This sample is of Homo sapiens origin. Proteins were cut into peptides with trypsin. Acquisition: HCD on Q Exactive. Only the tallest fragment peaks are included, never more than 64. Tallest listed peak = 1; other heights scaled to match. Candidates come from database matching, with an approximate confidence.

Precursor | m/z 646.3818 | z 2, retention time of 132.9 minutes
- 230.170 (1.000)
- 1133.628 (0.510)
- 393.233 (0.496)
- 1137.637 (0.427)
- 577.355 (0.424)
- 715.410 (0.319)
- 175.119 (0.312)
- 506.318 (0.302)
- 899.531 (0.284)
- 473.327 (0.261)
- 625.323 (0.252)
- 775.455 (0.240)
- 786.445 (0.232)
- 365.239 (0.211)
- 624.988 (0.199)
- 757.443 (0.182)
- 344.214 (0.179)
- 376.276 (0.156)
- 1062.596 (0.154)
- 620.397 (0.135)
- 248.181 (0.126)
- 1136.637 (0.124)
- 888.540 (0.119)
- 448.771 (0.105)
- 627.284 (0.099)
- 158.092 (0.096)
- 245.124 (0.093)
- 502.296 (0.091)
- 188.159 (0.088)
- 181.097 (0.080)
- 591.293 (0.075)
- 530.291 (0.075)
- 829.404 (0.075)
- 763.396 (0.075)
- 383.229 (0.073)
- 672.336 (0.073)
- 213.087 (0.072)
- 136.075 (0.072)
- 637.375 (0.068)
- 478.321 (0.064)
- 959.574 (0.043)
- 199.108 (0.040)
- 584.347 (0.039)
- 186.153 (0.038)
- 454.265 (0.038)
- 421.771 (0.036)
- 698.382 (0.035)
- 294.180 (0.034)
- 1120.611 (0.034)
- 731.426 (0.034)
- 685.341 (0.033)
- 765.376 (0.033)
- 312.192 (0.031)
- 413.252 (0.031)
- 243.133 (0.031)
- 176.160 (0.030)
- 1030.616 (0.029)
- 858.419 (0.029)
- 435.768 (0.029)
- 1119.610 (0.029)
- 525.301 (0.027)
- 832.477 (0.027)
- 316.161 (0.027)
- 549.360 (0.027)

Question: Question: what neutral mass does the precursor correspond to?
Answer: 1290.749 Da, where the mass equals 2 times (m/z − 1.00728).

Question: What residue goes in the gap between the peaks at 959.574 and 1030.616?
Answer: They sit 71.042 apart, and that matches alanine (A) (residue mass 71.037).

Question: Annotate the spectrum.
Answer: Y immonium 136.075, y1-NH3+ 158.092, y1+ 175.119, int(PT-H2O) 181.097, int(PT) 199.108, whole tag 230.170, y2-NH3+ 245.124, int(PTL-H2O) 294.180, int(PTL) 312.192, y3-NH3+ 316.161, a1+ 365.239, int(LAPT) 383.229, b1+ 393.233, int(PTLAA) 454.265, a2+ 478.321, b2+ 506.318, a3+ 549.360, b3+ 577.355, precursor-H2O++ 637.375, y7-NH3+ 698.382, y7+ 715.410, b5-H2O+ 757.443, b5+ 775.455, y8+ 786.445, b6+ 888.540, y9+ 899.531, b7+ 959.574, b8+ 1030.616

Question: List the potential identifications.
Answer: (tmt)-YLAPTLAASR
Reliability: confident
Also possible: none found